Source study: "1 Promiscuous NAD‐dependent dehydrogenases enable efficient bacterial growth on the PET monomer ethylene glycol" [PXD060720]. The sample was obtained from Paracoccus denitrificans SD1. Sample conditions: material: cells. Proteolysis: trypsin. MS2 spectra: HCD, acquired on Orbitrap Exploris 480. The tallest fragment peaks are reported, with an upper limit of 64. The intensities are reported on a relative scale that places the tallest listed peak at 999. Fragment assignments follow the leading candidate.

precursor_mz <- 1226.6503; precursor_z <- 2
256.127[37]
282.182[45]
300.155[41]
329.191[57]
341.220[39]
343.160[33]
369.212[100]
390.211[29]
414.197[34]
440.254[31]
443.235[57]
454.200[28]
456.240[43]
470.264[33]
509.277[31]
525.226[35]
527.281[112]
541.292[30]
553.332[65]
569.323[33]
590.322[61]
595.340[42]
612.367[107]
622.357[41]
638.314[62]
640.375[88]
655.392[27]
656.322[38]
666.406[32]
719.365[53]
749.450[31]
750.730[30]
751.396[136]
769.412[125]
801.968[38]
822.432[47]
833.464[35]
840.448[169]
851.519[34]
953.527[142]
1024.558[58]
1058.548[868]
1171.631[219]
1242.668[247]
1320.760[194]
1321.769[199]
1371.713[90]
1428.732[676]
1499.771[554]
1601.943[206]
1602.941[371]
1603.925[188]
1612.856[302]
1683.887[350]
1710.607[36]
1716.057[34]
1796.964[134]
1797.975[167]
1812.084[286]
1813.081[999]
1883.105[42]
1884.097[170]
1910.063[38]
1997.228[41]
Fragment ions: 256.127: int. PSA | 282.182: int. ALP | 369.212: int. PSAL | 390.211: y3 | 454.200: b5-H2O | 525.226: b6-H2O | 553.332: int. PSALLA | 590.322: y5 | 638.314: b7-H2O | 656.322: b7 | 719.365: y6 | 751.396: b8-H2O | 769.412: b8 | 822.432: b9-H2O | 840.448: b9 | 953.527: b10 | 1024.558: b11 | 1058.548: y9 | 1171.631: y10 | 1242.668: y11 | 1371.713: y12 | 1428.732: y13 | 1499.771: y14 | 1612.856: y15 | 1683.887: y16 | 1796.964: y17 | 1797.975: y17 M+1 | 1910.063: y18
ID: ADTPSALLALAGEALPELESLQSR (prob. 99%)
Mods: none
Molecular formula: C106H178N28O38
Error: +0.1 ppm
Bonds covered: 13 of 23
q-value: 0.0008
Order not shown by the fragments: A1-A6, P16-L18, S20-L21, Q22-R24